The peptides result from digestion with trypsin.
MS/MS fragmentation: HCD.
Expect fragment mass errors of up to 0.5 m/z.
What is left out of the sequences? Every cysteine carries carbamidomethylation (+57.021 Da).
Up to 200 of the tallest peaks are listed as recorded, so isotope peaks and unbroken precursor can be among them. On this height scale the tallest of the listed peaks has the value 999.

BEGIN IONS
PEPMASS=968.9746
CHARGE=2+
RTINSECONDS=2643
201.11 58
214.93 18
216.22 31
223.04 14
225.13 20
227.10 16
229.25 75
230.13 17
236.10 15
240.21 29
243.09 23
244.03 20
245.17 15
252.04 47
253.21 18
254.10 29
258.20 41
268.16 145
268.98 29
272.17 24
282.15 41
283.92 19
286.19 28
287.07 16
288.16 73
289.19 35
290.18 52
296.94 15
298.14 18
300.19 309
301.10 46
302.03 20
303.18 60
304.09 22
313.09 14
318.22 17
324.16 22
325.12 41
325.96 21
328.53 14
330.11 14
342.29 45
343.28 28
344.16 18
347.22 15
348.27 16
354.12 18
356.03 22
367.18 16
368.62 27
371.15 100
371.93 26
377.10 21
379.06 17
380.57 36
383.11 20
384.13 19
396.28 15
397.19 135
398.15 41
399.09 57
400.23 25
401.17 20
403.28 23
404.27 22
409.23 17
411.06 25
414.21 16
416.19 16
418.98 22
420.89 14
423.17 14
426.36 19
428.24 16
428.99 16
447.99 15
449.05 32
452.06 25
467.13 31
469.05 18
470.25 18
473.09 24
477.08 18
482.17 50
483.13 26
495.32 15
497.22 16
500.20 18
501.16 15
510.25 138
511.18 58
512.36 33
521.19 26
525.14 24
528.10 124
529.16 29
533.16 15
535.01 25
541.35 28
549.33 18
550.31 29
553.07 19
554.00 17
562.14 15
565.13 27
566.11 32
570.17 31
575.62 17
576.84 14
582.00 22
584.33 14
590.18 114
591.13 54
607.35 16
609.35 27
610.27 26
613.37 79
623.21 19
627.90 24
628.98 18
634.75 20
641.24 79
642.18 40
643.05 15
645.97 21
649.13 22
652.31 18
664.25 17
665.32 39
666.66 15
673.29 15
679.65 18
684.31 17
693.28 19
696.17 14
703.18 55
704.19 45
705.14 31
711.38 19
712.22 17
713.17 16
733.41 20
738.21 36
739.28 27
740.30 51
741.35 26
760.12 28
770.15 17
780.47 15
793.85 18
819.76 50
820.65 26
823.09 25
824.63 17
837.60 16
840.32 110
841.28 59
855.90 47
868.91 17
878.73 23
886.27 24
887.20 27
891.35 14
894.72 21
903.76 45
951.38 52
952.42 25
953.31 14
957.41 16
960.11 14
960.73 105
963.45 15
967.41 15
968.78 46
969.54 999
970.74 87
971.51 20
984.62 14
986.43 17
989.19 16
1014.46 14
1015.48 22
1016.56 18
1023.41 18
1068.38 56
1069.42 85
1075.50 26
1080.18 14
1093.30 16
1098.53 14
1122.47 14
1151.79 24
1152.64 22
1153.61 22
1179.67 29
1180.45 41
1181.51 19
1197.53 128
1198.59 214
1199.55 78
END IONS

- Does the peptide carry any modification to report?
  No, none to report.

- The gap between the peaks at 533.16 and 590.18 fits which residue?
  The gap is 57.02, which matches glycine (G), residue mass 57.02.

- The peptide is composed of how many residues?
  17 residues.

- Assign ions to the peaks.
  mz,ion
201.11,a2
282.15,b3-H2O
290.18,y2
300.19,b3
371.15,a4
399.09,b4
500.20,a5
510.25,b5-H2O
511.18,b5-H2O isotope
528.10,b5
529.16,b5 isotope
533.16,y4
590.18,y5
591.13,y5 isotope
623.21,b6-H2O
641.24,b6
642.18,b6 isotope
703.18,y6
740.30,b7
741.35,b7 isotope
840.32,y7
841.28,y7 isotope
960.73,prec-NH3++
1068.38,y9
1197.53,y10

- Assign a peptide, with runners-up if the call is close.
  MPAVELVEVEHLGNEDR
Assignment confidence: secure, 99%
Other contenders: none

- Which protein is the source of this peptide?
  Deoxyuridine 5'-triphosphate nucleotidohydrolase YncF (yncF, O31801), residues 119 to 135.